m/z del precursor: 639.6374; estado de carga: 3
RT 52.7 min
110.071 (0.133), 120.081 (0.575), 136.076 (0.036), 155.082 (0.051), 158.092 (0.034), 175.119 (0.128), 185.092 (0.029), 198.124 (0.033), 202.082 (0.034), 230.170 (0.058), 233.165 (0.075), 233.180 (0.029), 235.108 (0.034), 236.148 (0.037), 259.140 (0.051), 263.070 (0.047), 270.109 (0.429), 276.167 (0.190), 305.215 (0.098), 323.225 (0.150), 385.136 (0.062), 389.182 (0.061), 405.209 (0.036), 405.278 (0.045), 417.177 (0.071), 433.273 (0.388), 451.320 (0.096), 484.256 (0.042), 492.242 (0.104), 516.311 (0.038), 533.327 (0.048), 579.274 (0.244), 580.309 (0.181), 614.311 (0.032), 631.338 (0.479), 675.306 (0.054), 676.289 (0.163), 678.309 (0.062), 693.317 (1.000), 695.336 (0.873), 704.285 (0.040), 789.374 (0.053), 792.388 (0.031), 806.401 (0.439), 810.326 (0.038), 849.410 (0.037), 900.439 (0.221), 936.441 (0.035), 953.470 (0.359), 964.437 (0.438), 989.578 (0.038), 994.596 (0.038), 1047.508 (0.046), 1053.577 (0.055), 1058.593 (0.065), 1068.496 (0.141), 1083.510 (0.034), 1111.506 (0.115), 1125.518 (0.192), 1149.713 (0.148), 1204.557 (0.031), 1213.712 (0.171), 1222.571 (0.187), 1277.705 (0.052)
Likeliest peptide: (+304.21)-QM(+15.99)DPGDFINSSETR - 99%
Modifications: a TMTpro tag on the N-terminus and oxidation on M2
Elemental formula: C73[13C]7H126N20[15N]2O30S
Calculated mass: 1915.8906 Da
Precursor error: -0.1 ppm
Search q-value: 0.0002
Organism: Rattus norvegicus
Order not shown by the fragments: none
Assigned peaks:
110.071 (0.133) "unknown", 120.081 (0.575) "immonium F", 136.076 (0.036) "unknown", 155.082 (0.051) "int. PG", 158.092 (0.034) "y1-NH3", 175.119 (0.128) "y1", 185.092 (0.029) "unknown", 198.124 (0.033) "unknown", 202.082 (0.034) "int. NS", 230.170 (0.058) "unknown", 233.165 (0.075) "unknown", 233.180 (0.029) "unknown", 235.108 (0.034) "unknown", 236.148 (0.037) "unknown", 259.140 (0.051) "y2-NH3", 263.070 (0.047) "int. M(+15.99)D", 270.109 (0.429) "int. DPG", 276.167 (0.190) "y2", 305.215 (0.098) "intact tag", 323.225 (0.150) "unknown", 385.136 (0.062) "int. DPGD", 389.182 (0.061) "unknown", 405.209 (0.036) "y3", 405.278 (0.045) "a1", 417.177 (0.071) "int. PGDF", 433.273 (0.388) "b1", 451.320 (0.096) "unknown", 484.256 (0.042) "unknown", 492.242 (0.104) "y4", 516.311 (0.038) "b2-CH4SO", 533.327 (0.048) "unknown", 579.274 (0.244) "y5", 580.309 (0.181) "b2", 614.311 (0.032) "unknown", 631.338 (0.479) "b3-CH4SO", 675.306 (0.054) "y6-H2O", 676.289 (0.163) "y6-NH3", 678.309 (0.062) "b3-NH3", 693.317 (1.000) "y6", 695.336 (0.873) "b3", 704.285 (0.040) "unknown", 789.374 (0.053) "y7-NH3", 792.388 (0.031) "b4", 806.401 (0.439) "y7", 810.326 (0.038) "unknown", 849.410 (0.037) "b5", 900.439 (0.221) "b6-CH4SO", 936.441 (0.035) "y8-NH3", 953.470 (0.359) "y8", 964.437 (0.438) "b6", 989.578 (0.038) "unknown", 994.596 (0.038) "unknown", 1047.508 (0.046) "b7-CH4SO", 1053.577 (0.055) "unknown", 1058.593 (0.065) "unknown", 1068.496 (0.141) "y9", 1083.510 (0.034) "a7", 1111.506 (0.115) "b7", 1125.518 (0.192) "y10", 1149.713 (0.148) "unknown", 1204.557 (0.031) "y11-H2O", 1213.712 (0.171) "unknown", 1222.571 (0.187) "y11", 1277.705 (0.052) "unknown"

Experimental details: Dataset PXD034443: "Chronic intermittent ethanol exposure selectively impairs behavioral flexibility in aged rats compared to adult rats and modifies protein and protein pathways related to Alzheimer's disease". Sample: Rattus norvegicus. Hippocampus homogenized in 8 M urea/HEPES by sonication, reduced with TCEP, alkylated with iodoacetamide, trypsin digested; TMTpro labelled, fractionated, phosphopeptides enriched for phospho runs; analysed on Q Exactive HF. Sample details: material: hippocampus; time: young adult (8 weeks old at start); tmt mix: ethanol gavage and water gavage rats; fraction: 11. Enzyme: trypsin. MS instrument: Q Exactive HF.